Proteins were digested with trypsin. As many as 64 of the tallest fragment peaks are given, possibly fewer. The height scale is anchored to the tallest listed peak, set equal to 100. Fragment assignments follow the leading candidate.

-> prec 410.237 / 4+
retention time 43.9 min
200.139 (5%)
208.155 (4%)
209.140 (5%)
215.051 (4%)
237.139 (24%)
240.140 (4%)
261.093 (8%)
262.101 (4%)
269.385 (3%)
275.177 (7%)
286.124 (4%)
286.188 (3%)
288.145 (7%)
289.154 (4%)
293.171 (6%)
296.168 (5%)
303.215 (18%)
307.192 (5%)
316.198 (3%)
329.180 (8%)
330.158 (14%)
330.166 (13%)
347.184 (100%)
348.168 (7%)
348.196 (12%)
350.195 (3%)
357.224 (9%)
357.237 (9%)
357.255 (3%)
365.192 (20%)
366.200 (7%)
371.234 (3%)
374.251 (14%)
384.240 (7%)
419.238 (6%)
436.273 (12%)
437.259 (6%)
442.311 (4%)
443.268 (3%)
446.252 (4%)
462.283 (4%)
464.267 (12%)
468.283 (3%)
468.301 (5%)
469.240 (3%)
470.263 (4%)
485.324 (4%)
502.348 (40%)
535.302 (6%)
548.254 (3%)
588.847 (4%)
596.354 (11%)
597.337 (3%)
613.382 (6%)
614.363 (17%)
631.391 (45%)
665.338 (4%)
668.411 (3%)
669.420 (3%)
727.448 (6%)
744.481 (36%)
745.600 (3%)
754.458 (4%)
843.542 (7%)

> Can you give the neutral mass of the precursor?
The value is 1636.919 Da, the product of (m/z − 1.00728) and 4.

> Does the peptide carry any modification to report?
No, nothing to report.

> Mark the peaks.
200.139	internal KA
209.140	a2
237.139	b2
261.093	internal EM
286.188	y2-NH3
303.215	y2
307.192	y5-H2O 2+
316.198	y5 2+
347.184	b3-H2O
348.168	b3-NH3
357.224	y3-NH3
365.192	b3
374.251	y3
446.252	b4-H2O
464.267	b4
485.324	y4-NH3
502.348	y4
535.302	b5
613.382	y5-H2O
614.363	y5-NH3
631.391	y5
727.448	y6-NH3
744.481	y6
843.542	y7

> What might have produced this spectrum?
* HVQVAEMVIEKAKR (confidence 0.99)